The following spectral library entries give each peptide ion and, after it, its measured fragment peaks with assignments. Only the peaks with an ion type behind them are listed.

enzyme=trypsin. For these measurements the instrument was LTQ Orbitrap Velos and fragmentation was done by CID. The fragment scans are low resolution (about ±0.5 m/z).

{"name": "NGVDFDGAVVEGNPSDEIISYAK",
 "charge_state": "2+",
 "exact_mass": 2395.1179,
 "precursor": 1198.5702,
 "data": [[468.19, 159, "y4"], [648.28, 69, "b6"], [694.50, 51, "y6"], [758.25, 71, "b8-H2O"], [759.39, 185, "b8-NH3"], [776.26, 100, "b8"], [823.51, 55, "y7"], [857.42, 117, "b9-H2O"], [858.39, 178, "b9-NH3"], [859.49, 55, "b9-NH3 13C"], [875.39, 296, "b9"], [876.42, 77, "b9 13C"], [938.68, 47, "y8"], [957.50, 87, "b10-NH3"], [974.50, 227, "b10"], [975.62, 71, "b10 13C"], [1006.32, 97, "y19^2"], [1085.51, 80, "b11-H2O"], [1086.57, 121, "b11-NH3"], [1103.51, 260, "b11"], [1122.60, 999, "y10"], [1123.61, 413, "y10 13C"], [1236.64, 151, "y11"], [1237.57, 45, "y11 13C"], [1257.71, 130, "b13-NH3"], [1274.58, 309, "b13"], [1293.67, 888, "y12"], [1294.67, 316, "y12 13C"], [1404.78, 57, "y13-H2O"], [1405.82, 61, "y13-NH3"], [1422.72, 713, "y13"], [1423.74, 499, "y13 13C"], [1521.77, 978, "y14"], [1522.77, 627, "y14 13C"], [1573.85, 51, "b16"], [1620.86, 393, "y15"], [1621.93, 245, "y15 13C"], [1748.92, 223, "y17"], [1749.94, 122, "y17 13C"], [1910.76, 48, "b19-H2O"], [1929.04, 104, "b19"]]}
Match confidence: 99%

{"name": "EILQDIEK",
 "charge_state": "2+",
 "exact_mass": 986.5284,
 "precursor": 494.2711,
 "data": [[147.14, 46, "y1"], [215.20, 46, "a2"], [225.07, 25, "b2-H2O"], [243.10, 55, "b2"], [258.18, 20, "y2-H2O"], [276.12, 76, "y2"], [338.14, 277, "b3-H2O"], [356.23, 20, "b3"], [373.23, 459, "y6^2"], [389.23, 36, "y3"], [466.26, 328, "b4-H2O"], [485.30, 999, "prec-H2O^2"], [504.28, 690, "y4"], [505.28, 48, "y4 13C"], [581.31, 65, "b5-H2O"], [615.35, 89, "y5-NH3"], [616.33, 16, "y5-NH3 13C"], [632.37, 525, "y5"], [633.36, 44, "y5 13C"], [694.37, 132, "b6-H2O"], [695.48, 17, "b6-H2O 13C"], [728.31, 20, "y6-NH3"], [745.44, 284, "y6"], [746.57, 33, "y6 13C"], [823.43, 186, "b7-H2O"]]}
Match confidence: 99%

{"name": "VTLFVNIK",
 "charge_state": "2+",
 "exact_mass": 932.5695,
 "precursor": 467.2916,
 "data": [[173.09, 75, "a2"], [201.07, 169, "b2"], [296.17, 139, "b3-H2O"], [367.24, 119, "y6^2"], [374.29, 69, "y3"], [433.32, 51, "a4"], [458.13, 663, "prec-H2O^2"], [473.34, 83, "y4"], [560.40, 28, "b5"], [620.40, 401, "y5"], [621.43, 28, "y5 13C"], [733.51, 999, "y6"], [734.49, 52, "y6 13C"], [787.56, 21, "b7"], [834.51, 98, "y7"]]}
Match confidence: 99%

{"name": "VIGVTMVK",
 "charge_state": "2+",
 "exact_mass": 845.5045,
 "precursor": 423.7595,
 "data": [[185.11, 218, "a2"], [213.07, 174, "b2"], [289.18, 158, "y5^2"], [478.31, 45, "y4"], [577.39, 26, "y5"], [601.40, 78, "b6"], [602.46, 27, "b6 13C"], [634.37, 999, "y6"], [635.35, 71, "y6 13C"], [747.46, 29, "y7"]]}
Match confidence: 99%

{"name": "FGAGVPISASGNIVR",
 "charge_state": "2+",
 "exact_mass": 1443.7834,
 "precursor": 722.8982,
 "data": [[333.18, 29, "b4"], [387.19, 52, "y3"], [404.21, 195, "a5"], [432.21, 195, "b5"], [433.21, 33, "b5 13C"], [507.48, 57, "y10^2"], [642.29, 27, "b7"], [645.43, 32, "y6"], [713.95, 20, "prec-H2O^2"], [803.48, 56, "y8"], [804.55, 19, "y8 13C"], [1013.65, 999, "y10"], [1014.63, 431, "y10 13C"]]}
Match confidence: 99%

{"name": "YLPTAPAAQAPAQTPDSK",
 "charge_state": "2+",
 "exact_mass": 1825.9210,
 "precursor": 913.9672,
 "data": [[446.24, 34, "y4"], [518.24, 23, "a5"], [528.22, 66, "b5-H2O"], [546.26, 69, "b5"], [641.56, 77, "y13^2"], [767.11, 98, "y16-H2O^2"], [776.11, 999, "y16^2"], [843.52, 120, "y8"], [844.47, 58, "y8 13C"], [967.51, 21, "b10-NH3"], [984.56, 63, "b10"], [985.56, 23, "b10 13C"], [1042.52, 35, "y10"], [1043.59, 15, "y10 13C"], [1113.66, 25, "y11"], [1114.62, 19, "y11 13C"], [1280.82, 32, "b13"], [1281.67, 421, "y13"], [1282.66, 280, "y13 13C"], [1352.80, 20, "y14"], [1353.68, 17, "y14 13C"], [1381.79, 37, "b14"], [1382.83, 19, "b14 13C"]]}
Match confidence: 99%